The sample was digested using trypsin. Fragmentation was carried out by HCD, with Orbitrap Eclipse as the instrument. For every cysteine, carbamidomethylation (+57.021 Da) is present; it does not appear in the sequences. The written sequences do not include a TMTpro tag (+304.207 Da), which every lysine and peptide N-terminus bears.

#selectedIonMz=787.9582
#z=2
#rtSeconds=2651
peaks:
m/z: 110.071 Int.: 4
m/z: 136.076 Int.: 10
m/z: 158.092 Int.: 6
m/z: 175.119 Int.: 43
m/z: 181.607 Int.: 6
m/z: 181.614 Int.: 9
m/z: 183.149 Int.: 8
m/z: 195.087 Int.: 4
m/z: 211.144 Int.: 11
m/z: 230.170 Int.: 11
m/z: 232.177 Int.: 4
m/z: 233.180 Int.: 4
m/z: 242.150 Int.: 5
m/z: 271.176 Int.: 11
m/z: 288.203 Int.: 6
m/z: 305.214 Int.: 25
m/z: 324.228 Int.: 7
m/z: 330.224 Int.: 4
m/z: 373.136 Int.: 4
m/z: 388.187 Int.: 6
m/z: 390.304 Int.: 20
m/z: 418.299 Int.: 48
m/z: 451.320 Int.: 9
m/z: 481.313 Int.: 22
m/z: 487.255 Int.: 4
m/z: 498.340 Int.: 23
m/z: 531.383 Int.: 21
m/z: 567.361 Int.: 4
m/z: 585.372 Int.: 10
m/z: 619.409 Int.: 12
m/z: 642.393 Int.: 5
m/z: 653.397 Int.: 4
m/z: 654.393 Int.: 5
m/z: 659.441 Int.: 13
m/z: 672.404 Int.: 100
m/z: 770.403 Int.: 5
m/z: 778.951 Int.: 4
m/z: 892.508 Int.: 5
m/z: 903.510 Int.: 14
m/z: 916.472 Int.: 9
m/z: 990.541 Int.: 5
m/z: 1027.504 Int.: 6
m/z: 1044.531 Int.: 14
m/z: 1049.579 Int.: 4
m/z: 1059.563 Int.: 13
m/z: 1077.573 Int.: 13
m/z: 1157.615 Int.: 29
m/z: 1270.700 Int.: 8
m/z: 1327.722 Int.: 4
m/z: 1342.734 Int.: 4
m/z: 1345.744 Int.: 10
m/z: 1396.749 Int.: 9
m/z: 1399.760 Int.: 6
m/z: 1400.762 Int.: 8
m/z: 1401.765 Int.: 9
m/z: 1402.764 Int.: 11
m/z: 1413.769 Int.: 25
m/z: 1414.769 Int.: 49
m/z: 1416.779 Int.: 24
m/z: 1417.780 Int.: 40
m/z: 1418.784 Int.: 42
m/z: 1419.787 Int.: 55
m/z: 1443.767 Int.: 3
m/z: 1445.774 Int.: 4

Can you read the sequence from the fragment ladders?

Converting the precursor at m/z 787.9582 (2+) to neutral mass gives 1573.902 Da.

From the C-terminus, the y series, with water plus one proton (19.018) as its origin:
y1 175.119: +156.101 = R
y2 288.203: +113.084 = L/I
y4 498.340: +210.137 = possibly L/I + P
y5 585.372: +87.032 = S
y6 672.404: +87.032 = S
y8 916.472: +244.068 = possibly D + E
y9 1044.531: +128.059 = Q
y10 1157.615: +113.084 = L/I
What remains between the final y ion and the whole peptide (MH+)? 417.29 = L/I with the terminal +304.21

b series read N-terminus first; origin at a proton (1.007):
b1 418.299: +417.292 = L/I with the terminal +304.21
b2 531.383: +113.084 = L/I
b3 659.441: +128.058 = Q
b5 903.510: +244.069 = possibly D + E, or M(+15.99) + P
b6 990.541: +87.031 = S
b7 1077.573: +87.032 = S

Result: LLQ[gap 244.069]SS[gap 210.137]LR, incomplete where a mass is shown. Leu and Ile weigh the same, so both are written L.

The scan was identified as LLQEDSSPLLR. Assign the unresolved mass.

ED weighs 244.070, for the gap of 244.069.
PL weighs 210.137, for the gap of 210.137.
The whole peptide comes to 1573.900 Da, against 1573.902 measured.

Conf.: very strong
Peak assignments: y1-NH3+ (158.092), y1+ (175.119), int. PL-CO (183.149), int. PL (211.144), int. LQ (242.150), y2-NH3+ (271.176), y2+ (288.203), intact tag (305.214), int. PLL (324.228), int. QED (373.136), a1+ (390.304), b1+ (418.299), y4-NH3+ (481.313), y4+ (498.340), b2+ (531.383), y5-H2O+ (567.361), y5+ (585.372), y6-H2O+ (654.393), b3+ (659.441), y6+ (672.404), y7-NH3+ (770.403), precursor-H2O++ (778.951), b5+ (903.510), y8+ (916.472), b6+ (990.541), y9-NH3+ (1027.504), y9+ (1044.531), a7+ (1049.579), b7-H2O+ (1059.563), b7+ (1077.573), y10+ (1157.615)